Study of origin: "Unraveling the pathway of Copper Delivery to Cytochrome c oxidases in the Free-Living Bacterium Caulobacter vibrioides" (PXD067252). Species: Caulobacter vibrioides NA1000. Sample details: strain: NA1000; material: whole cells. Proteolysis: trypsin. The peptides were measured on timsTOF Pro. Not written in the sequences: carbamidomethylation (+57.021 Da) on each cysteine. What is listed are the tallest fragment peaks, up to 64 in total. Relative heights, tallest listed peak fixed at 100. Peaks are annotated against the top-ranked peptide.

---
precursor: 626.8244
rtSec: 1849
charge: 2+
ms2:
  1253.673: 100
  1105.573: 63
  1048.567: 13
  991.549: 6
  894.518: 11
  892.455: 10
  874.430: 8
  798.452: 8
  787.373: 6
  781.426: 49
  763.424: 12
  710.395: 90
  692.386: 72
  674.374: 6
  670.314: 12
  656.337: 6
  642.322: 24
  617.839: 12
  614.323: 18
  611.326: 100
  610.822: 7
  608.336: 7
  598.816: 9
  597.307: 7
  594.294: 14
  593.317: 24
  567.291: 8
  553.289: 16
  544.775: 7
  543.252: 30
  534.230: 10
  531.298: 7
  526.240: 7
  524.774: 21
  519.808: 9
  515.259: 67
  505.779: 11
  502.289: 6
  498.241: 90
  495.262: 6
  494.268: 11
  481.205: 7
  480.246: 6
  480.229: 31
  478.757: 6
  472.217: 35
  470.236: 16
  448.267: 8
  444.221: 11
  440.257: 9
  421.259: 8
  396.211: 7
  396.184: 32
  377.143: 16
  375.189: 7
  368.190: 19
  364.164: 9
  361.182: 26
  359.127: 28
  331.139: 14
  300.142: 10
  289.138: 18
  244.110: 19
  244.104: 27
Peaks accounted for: 244.110 (b3-H2O+); 361.182 (y3+); 444.221 (a5+); 472.217 (b5+); 480.229 (y4-H2O+); 498.241 (y4+); 515.259 (a6+); 524.774 (y10++); 543.252 (b6+); 544.775 (y11-NH3++); 553.289 (y11++); 593.317 (y5-H2O+); 594.294 (y5-NH3+); 611.326 (y5+); 642.322 (b7+); 692.386 (y6-H2O+); 710.395 (y6+); 763.424 (y7-H2O+); 781.426 (y7+); 892.455 (b9+); 894.518 (y8+); 991.549 (y9+); 1048.567 (y10+); 1105.573 (y11+)
Proposed peptide: FGGD[Dehydrated]LAVIHADR
ID confidence: 0.85
Other contenders: another sequence or form - 0.15
Molecular formula: C56H85N17O16 | Calculated monoisotopic mass: 1251.6360 Da | Error: -1.4 ppm | Matched intensity: 61% | Backbone bonds with an ion: 9 of 11 | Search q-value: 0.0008